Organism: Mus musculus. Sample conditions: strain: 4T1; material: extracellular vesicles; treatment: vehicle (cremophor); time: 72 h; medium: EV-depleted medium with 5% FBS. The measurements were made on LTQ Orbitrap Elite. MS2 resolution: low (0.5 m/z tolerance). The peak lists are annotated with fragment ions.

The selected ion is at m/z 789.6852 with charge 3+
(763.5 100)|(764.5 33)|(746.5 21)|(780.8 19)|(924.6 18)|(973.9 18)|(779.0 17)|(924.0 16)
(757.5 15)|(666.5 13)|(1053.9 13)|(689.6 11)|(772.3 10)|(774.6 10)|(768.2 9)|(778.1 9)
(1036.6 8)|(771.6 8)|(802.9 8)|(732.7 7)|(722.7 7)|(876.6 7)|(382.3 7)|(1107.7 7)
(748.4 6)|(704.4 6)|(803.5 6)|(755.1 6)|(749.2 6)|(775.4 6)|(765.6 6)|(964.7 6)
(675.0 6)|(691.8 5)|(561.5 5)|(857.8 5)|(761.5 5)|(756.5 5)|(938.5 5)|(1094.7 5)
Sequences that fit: no reliable match